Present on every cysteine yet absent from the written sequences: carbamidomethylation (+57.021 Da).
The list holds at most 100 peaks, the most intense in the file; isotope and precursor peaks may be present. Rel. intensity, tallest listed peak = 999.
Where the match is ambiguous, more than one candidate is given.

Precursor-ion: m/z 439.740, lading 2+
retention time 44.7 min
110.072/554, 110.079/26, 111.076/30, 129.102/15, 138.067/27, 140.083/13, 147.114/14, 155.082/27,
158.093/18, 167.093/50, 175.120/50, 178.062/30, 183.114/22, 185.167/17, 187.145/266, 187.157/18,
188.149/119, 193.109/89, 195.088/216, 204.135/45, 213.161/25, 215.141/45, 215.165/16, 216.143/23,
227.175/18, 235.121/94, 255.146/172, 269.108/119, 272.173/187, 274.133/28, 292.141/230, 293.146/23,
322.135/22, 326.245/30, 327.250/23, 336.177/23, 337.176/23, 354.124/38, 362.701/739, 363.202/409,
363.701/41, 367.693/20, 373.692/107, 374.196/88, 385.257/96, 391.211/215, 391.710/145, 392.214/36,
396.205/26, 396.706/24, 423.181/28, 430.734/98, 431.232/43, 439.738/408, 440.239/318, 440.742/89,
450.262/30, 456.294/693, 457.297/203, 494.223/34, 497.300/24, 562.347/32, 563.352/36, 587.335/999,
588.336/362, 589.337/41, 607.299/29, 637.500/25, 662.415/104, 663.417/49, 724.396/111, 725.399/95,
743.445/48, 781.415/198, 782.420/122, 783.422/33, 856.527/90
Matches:
* PGHMALPR (almost certain)
Share of listed intensity explained: 80%
Cleavages seen: 7 of 7
Source protein: Fos-related antigen 2 (FOSL2, P15408)
Position in protein: 92-99
Stretches of unproven order: none
Explained peaks: 110.072: imm(H), 111.076: imm(H) 13C, 155.082: b2, 158.093: y1-NH3, 167.093: internal GH-CO, 175.120: y1, 195.088: internal GH, 255.146: y2-NH3, 269.108: internal HM, 272.173: y2, 274.133: b3-H2O, 292.141: b3, 293.146: b3 13C, 362.701: y6++, 363.202: y6++ 13C, 363.701: y6++ 13C2, 385.257: y3, 391.211: y7++, 391.710: y7++ 13C, 392.214: y7++ 13C2, 423.181: b4, 430.734: parent-H2O++, 431.232: parent-H2O++ 13C, 439.738: parent++, 440.239: parent++ 13C, 440.742: parent++ 13C2, 456.294: y4, 457.297: y4 13C, 494.223: b5, 587.335: y5, 588.336: y5 13C, 589.337: y5 13C2, 607.299: b6, 724.396: y6, 725.399: y6 13C, 781.415: y7, 782.420: y7 13C, 783.422: y7 13C2

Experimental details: Organism(s): Homo sapiens. Peptides were fragmented with HCD.